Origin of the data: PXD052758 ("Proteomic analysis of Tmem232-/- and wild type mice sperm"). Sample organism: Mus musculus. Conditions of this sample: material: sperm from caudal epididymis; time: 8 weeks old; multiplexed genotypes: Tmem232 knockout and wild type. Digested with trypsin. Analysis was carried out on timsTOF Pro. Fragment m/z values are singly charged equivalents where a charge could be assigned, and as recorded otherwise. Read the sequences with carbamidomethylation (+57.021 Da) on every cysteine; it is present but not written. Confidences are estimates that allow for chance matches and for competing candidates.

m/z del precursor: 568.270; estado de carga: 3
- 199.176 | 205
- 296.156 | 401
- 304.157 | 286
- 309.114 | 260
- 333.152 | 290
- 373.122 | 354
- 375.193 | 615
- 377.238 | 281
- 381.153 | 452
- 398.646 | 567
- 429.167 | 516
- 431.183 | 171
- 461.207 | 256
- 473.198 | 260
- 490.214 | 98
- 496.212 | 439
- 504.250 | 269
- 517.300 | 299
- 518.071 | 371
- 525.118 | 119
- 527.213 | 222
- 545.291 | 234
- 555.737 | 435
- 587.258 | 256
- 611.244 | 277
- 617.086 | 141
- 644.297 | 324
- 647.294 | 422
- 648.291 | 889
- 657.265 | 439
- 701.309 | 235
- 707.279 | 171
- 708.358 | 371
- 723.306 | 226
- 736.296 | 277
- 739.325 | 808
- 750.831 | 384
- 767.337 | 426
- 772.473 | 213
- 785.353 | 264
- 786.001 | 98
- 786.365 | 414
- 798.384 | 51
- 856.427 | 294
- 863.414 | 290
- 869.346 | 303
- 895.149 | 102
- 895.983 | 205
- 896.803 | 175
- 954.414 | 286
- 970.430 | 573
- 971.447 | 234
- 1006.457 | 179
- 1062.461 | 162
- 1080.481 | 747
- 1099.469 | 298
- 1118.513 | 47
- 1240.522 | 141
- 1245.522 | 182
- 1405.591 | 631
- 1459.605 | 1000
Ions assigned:
m/z 304.157: y2+
m/z 375.193: y3+
m/z 648.291: y6+
m/z 785.353: y7+
m/z 970.430: y9+
m/z 1405.591: y12+
m/z 473.198: y4-NH3+
m/z 767.337: y7-H2O+
m/z 1080.481: y10-H2O+
m/z 1459.605: y13-NH3+
m/z 786.365: y14-H2O++
m/z 333.152: int. FQG
What it could be:
#1 LIACFQGQHGTDAER [90%]
Mods: only the fixed ones | Molecular formula: C71H111N23O24S | Share of listed intensity explained: 32% | Bond coverage: 6 of 14 | Protein match: Rho GTPase-activating protein 17 (Arhgap17, Q3UIA2) | Protein positions: 50-64 | Observed mass: 1701.788 Da | Order taken from the database: L1-A3, C4-Q6, G7-Q8, G10-D12, E14-R15